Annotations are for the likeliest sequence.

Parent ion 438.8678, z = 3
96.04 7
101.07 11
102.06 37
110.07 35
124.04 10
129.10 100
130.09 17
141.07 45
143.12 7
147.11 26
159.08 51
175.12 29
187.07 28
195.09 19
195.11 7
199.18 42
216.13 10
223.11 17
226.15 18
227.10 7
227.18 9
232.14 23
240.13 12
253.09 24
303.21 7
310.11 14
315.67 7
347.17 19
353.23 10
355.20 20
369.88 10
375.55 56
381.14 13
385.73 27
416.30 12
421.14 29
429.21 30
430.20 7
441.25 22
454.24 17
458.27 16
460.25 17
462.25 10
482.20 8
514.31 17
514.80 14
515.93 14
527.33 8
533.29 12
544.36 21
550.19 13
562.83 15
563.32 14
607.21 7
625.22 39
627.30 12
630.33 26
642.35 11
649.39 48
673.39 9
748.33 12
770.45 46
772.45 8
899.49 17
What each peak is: 175.12 [y1]; 462.25 [y3]; 533.29 [y4]; 630.33 [y5]; 315.67 [y5^2]; 195.09 [b2]; 110.07 [immonium H]
Putative IDs: {"GHSSDSNPAIC[+71.0371]R": "40%"}
Measured neutral mass: 1313.582 Da

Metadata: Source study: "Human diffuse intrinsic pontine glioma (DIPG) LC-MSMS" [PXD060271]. The origin of the sample is Homo sapiens. Experimental condition: material: cells; extract: anti-Flag immunoprecipitation. Digestion was done with trypsin. Spectra were acquired by HCD fragmentation; the instrument was Q Exactive HF.